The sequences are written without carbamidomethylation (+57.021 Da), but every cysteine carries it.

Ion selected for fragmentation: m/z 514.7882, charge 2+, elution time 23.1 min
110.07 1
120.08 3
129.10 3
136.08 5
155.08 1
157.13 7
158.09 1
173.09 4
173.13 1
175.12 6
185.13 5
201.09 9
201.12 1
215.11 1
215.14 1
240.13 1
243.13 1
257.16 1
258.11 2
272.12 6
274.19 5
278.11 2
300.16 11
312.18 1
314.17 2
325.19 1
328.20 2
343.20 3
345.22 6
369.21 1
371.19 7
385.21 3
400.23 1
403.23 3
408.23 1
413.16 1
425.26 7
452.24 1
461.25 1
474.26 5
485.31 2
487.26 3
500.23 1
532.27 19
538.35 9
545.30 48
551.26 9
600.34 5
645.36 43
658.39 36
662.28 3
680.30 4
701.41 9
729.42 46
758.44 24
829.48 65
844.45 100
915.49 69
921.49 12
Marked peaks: 175.12 -> y1; 345.22 -> y3; 474.26 -> y4; 545.30 -> y5; 658.39 -> y6; 729.42 -> y7; 844.45 -> y8; 915.49 -> y9; 185.13 -> b2; 300.16 -> b3; 371.19 -> b4; 158.09 -> y1-NH3; 215.11 -> y2-NH3; 328.20 -> y3-NH3; 157.13 -> a2; 343.20 -> a4; 215.14 -> internal EI-CO; 243.13 -> internal EI; 258.11 -> internal ADA; 314.17 -> internal IAE
Likeliest peptide: IADAIAEIGR 99%
Modifications: none
Elemental formula: C44H77N13O15
Precursor error: -4.2 ppm
Intensity explained: 57%
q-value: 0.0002
Protein: TOG domain-containing protein (PPAR00522_LOCUS16125, A0A7S0VCH6)
Protein positions: 119-128
Neutral mass: 1027.562 Da
Order not shown by the fragments: I8-G9
Probably mixed in: AEALLEEVR (2+, m/z 515.28): 201.09 -> b2; 272.12 -> b3; 274.19 -> y2; 403.23 -> y3; 532.27 -> y4; 645.36 -> y5; 758.44 -> y6; 829.48 -> y7

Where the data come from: Species of origin: Polytomella sp. SAG 198.80. Sample conditions: strain: SAG 198.80; material: cells; medium: HAP medium with acetate (1 gC/L); time: exponential growth phase. The enzyme used for digestion was trypsin. Instrument for these spectra: Q Exactive HF.